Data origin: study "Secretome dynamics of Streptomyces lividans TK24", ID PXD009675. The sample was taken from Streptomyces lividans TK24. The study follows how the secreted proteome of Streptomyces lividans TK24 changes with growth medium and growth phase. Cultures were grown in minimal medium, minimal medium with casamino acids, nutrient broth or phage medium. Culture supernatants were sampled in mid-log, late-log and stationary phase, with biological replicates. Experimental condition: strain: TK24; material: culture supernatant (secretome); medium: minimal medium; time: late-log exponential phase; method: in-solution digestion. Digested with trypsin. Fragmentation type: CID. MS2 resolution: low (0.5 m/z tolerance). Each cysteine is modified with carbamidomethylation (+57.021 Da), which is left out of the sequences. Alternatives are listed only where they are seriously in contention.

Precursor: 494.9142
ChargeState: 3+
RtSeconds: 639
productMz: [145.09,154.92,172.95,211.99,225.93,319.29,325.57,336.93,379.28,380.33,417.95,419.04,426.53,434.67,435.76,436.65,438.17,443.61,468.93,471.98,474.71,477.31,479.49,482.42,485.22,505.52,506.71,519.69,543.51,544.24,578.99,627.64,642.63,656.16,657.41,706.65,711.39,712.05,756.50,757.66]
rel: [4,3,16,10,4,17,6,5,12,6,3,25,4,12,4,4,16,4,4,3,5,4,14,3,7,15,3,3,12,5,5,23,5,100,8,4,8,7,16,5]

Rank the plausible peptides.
{"ATGPAVTEGGHASTAR": "99%"}

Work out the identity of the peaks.
y5 at 505.52 | y6 at 642.63 | y8 at 756.50 | y9(2+) at 443.61 | y11(2+) at 543.51 | y12(2+) at 578.99 | y13(2+) at 627.64 | y13(3+) at 419.04 | y14(2+) at 656.16 | y15(2+) at 706.65 | b6-H2O at 479.49 | y4 or y9-H2O(2+) at 434.67 | y5 iso1 at 506.71 | y8 iso1 at 757.66

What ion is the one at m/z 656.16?
That peak, m/z 656.16, is y14(2+): the last 14 residues (GPAVTEGGHASTAR), charge 2+.